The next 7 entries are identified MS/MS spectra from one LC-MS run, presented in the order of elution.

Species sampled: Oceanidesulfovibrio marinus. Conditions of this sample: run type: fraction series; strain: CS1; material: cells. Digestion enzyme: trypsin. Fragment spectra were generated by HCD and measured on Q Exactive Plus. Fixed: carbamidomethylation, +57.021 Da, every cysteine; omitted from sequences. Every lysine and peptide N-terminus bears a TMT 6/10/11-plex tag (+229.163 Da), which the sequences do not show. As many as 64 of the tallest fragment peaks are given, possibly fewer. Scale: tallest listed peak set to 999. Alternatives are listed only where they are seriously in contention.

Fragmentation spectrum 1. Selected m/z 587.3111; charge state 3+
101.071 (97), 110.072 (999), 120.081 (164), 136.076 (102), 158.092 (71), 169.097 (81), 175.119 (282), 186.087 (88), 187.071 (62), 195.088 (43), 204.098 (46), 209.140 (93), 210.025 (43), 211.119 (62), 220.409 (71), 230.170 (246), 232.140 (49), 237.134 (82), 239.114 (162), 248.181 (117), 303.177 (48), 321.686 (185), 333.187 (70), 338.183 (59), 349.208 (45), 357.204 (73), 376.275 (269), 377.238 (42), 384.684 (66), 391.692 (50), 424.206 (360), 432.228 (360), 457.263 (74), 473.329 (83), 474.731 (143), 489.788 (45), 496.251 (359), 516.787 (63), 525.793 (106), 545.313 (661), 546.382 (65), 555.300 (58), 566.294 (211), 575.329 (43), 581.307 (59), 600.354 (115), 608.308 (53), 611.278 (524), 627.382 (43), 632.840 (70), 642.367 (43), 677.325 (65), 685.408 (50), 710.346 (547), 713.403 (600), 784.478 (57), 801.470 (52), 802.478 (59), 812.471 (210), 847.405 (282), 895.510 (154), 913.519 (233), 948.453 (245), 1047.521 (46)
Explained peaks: 175.12 [y1] | 333.19 [y3] | 496.25 [y4] | 611.28 [y5] | 710.35 [y6] | 847.41 [y7] | 424.21 [y7^2] | 948.45 [y8] | 474.73 [y8^2] | 1047.52 [y9] | 608.31 [y11^2] | 432.23 [b2] | 545.31 [b3] | 642.37 [b4] | 713.40 [b5] | 812.47 [b6] | 913.52 [b7] | 525.79 [b8^2] | 575.33 [b9^2] | 632.84 [b10^2] | 158.09 [y1-NH3] | 895.51 [b7-H2O] | 516.79 [b8-H2O^2] | 685.41 [a5] | 784.48 [a6] | 581.31 [parent-H2O^3] | 169.10 [int(PA)] | 209.14 [int(HV-CO)] | 211.12 [int(TH-CO)] | 237.13 [int(HV)] | 239.11 [int(TH)] | 338.18 [int(VTH)] | 110.07 [immonium H] | 136.08 [immonium Y] | 230.17 [whole tag]
Top candidate: SDIPAVTHVDYSAR
Estimated confidence: 0.99

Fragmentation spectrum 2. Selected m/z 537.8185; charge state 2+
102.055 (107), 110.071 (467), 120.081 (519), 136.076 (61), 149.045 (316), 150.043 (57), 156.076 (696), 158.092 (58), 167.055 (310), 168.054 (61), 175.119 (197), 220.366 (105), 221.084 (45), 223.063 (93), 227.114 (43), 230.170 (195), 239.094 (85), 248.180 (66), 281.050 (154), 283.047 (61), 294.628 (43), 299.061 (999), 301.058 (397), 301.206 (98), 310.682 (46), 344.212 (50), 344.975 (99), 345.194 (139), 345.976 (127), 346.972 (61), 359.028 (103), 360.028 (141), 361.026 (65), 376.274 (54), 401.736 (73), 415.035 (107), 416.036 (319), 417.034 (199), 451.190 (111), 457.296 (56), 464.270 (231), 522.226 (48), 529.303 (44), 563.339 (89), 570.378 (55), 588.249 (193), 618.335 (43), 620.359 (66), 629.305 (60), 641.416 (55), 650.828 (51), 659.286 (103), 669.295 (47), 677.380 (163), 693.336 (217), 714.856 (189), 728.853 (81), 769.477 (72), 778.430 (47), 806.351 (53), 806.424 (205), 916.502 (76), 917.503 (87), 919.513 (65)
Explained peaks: 175.12 [y1] | 618.34 [y6] | 344.21 [b1] | 457.30 [b2] | 570.38 [b3] | 641.42 [b4] | 769.48 [b6] | 158.09 [y1-NH3] | 529.30 [parent-NH3^2] | 230.17 [whole tag]
Top candidate: NLIAAGMR
Estimated confidence: 0.85
Competing matches: NLLAVCR (0.05)
Different peptides fit this precursor.

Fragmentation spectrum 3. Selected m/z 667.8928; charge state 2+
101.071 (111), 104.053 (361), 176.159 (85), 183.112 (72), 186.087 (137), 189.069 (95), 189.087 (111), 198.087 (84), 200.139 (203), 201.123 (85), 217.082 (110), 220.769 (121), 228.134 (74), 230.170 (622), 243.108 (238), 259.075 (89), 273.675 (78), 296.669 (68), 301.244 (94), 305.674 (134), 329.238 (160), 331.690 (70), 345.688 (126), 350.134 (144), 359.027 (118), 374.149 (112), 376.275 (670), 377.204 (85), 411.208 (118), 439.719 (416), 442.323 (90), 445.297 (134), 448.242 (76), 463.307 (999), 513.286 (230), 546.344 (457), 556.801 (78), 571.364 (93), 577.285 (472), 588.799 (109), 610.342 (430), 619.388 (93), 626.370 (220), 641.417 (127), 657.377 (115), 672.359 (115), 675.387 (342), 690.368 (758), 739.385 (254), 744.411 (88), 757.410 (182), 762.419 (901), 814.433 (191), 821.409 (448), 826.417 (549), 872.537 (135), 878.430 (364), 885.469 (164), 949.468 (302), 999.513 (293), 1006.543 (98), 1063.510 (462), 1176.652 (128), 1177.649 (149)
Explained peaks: 376.28 [y1] | 1006.54 [y6] | 329.24 [b1] | 442.32 [b2] | 571.36 [b3] | 301.24 [a1] | 101.07 [immonium Q] | 104.05 [immonium M] | 230.17 [whole tag]
Top candidate: VLEMQEK
Estimated confidence: 0.90
Likely co-fragmented peptide: M(+15.99)AEIMGANISEM(+15.99)SK, 3+, precursor 668.01. Ions: 448.24 [b2] | 463.31 [y2] | 577.29 [b3] | 610.34 [y3] | 690.37 [b4] | 739.39 [y4] | 821.41 [b5] | 826.42 [y5] | 878.43 [b6] | 949.47 [b7] | 1063.51 [b8]

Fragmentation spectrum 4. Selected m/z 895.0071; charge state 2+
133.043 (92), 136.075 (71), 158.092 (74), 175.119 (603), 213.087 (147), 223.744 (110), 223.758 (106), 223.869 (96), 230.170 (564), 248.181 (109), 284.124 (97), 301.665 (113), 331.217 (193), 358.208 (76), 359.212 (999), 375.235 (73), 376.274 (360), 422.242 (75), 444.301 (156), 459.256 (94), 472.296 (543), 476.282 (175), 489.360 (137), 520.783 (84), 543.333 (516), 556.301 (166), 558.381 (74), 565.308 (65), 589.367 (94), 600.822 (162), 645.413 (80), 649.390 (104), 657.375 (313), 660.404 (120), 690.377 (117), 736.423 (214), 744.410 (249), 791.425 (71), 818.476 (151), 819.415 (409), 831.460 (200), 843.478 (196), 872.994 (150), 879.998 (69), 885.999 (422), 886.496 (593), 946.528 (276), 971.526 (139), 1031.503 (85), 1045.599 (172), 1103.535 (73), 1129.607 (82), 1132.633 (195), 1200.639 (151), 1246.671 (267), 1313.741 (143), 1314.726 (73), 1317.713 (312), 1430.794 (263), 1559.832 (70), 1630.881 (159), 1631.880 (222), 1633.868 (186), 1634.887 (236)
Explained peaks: 175.12 [y1] | 375.24 [y3] | 476.28 [y4] | 589.37 [y5] | 660.40 [y6] | 818.48 [y8] | 946.53 [y9] | 1045.60 [y10] | 1132.63 [y11] | 1246.67 [y12] | 1317.71 [y13] | 1430.79 [y14] | 359.21 [b1] | 472.30 [b2] | 543.33 [b3] | 657.38 [b4] | 744.41 [b5] | 843.48 [b6] | 971.53 [b7] | 1129.61 [b9] | 1200.64 [b10] | 158.09 [y1-NH3] | 358.21 [y3-NH3] | 459.26 [y4-NH3] | 331.22 [a1] | 444.30 [a2] | 886.00 [parent-H2O^2] | 886.50 [parent-NH3^2] | 230.17 [whole tag]
Top candidate: ELANSVQSAAITSLR
Estimated confidence: 0.99

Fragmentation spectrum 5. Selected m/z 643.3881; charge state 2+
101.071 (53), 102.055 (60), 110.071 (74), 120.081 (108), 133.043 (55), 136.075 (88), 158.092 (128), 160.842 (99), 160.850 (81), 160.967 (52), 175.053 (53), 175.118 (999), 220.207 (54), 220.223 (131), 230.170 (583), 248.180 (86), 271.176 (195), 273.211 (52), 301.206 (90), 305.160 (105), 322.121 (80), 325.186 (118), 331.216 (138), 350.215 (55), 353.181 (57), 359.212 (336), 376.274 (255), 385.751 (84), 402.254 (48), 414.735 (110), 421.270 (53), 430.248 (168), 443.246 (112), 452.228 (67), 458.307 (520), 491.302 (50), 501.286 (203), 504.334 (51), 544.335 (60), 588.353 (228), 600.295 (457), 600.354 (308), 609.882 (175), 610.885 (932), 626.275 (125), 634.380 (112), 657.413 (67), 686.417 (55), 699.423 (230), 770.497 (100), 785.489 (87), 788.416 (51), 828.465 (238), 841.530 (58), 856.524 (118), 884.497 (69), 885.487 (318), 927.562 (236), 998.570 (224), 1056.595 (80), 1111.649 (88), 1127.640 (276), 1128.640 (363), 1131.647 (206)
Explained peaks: 175.12 [y1] | 458.31 [y4] | 686.42 [y6] | 785.49 [y7] | 856.52 [y8] | 927.56 [y9] | 359.21 [b1] | 430.25 [b2] | 501.29 [b3] | 600.35 [b4] | 699.42 [b5] | 828.47 [b6] | 885.49 [b7] | 998.57 [b8] | 1111.65 [b9] | 158.09 [y1-NH3] | 271.18 [y2-NH3] | 331.22 [a1] | 402.25 [a2] | 634.38 [parent-H2O^2] | 102.06 [immonium E] | 230.17 [whole tag]
Top candidate: EAAVVEGLIR
Estimated confidence: 0.99

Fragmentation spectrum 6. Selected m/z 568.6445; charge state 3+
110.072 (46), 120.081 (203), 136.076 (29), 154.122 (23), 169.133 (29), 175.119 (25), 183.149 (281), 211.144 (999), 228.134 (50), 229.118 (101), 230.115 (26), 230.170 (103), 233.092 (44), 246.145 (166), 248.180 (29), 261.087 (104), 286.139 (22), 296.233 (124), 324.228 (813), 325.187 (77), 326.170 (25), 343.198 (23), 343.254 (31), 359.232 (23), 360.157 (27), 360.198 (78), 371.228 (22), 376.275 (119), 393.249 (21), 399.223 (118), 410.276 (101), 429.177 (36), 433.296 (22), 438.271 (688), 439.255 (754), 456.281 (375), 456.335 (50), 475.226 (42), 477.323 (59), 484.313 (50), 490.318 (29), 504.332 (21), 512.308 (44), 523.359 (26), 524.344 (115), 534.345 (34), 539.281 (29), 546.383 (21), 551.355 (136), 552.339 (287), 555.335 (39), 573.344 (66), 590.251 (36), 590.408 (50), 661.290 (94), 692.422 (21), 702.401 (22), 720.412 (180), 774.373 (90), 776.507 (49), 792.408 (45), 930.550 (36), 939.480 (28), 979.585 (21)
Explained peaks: 175.12 [y1] | 360.20 [y3] | 475.23 [y4] | 590.25 [y5] | 661.29 [y6] | 774.37 [y7] | 573.34 [b3] | 720.41 [b4] | 930.55 [b6] | 555.34 [b3-H2O] | 702.40 [b4-H2O] | 692.42 [a4] | 120.08 [immonium F] | 230.17 [whole tag]
Top candidate: EITFPIIADDQGR
Estimated confidence: 0.90

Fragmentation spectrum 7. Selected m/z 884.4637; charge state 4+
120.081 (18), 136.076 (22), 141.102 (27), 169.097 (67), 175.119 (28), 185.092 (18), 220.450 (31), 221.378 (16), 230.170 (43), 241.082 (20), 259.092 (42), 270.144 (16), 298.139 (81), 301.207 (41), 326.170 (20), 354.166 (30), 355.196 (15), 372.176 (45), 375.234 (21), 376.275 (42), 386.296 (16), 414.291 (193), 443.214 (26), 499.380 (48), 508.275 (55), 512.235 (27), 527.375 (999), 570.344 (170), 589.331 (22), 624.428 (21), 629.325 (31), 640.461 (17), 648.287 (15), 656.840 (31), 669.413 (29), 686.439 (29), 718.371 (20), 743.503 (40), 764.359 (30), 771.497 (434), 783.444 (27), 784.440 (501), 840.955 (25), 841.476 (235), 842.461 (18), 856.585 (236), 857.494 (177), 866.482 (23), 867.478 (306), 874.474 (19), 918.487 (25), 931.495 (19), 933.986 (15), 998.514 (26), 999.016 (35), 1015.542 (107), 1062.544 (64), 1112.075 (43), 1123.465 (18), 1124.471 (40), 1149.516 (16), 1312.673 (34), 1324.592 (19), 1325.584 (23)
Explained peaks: 175.12 [y1] | 375.23 [y3] | 589.33 [y5] | 718.37 [y6] | 918.49 [y8] | 1015.54 [y9] | 508.28 [y9^2] | 1312.67 [y12] | 656.84 [y12^2] | 874.47 [b6] | 931.50 [b7] | 840.96 [b14^2] | 933.99 [b15^2] | 998.51 [b16^2] | 1062.54 [b17^2] | 1112.08 [b18^2] | 230.17 [whole tag] | 999.02 [b16^2 M+1]
Top candidate: VESITDGVSLVDVHWEQVPAEPSLEVDSIR
Estimated confidence: 0.90